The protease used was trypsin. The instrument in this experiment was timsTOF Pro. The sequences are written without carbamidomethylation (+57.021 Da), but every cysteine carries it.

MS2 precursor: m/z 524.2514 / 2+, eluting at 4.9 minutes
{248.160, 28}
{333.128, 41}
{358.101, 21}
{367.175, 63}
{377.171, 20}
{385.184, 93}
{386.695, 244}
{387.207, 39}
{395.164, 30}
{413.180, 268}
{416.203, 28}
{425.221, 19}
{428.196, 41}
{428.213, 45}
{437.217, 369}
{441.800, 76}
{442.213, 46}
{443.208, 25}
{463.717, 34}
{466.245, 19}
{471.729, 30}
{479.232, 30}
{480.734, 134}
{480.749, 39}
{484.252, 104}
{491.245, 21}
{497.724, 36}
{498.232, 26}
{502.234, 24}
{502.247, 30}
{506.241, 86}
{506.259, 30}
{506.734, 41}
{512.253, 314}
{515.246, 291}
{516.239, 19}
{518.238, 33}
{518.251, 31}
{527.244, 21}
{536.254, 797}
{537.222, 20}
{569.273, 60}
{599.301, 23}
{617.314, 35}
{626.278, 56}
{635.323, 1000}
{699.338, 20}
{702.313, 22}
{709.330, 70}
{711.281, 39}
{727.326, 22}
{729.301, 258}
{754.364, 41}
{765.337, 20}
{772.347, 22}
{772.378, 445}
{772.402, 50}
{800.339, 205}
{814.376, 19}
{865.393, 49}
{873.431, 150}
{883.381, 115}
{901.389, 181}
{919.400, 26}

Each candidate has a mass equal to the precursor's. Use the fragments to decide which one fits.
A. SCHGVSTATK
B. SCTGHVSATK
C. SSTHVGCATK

Option C.

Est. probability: 0.99
Peak annotations: {"248.160": "y2", "333.128": "internal CAT", "385.184": "a4", "386.695": "y7^2+", "395.164": "b4-H2O", "413.180": "b4", "428.213": "y8-H2O^2+", "437.217": "y8^2+", "471.729": "y9-H2O^2+", "479.232": "y4", "480.734": "y9^2+", "484.252": "a5", "512.253": "b5", "515.246": "prec-H2O^2+", "518.238": "y5-H2O", "536.254": "y5", "569.273": "b6", "617.314": "y6-H2O", "635.323": "y6", "729.301": "b7", "754.364": "y7-H2O", "772.347": "a8", "772.378": "y7", "800.339": "b8", "873.431": "y8", "883.381": "b9-H2O", "901.389": "b9"}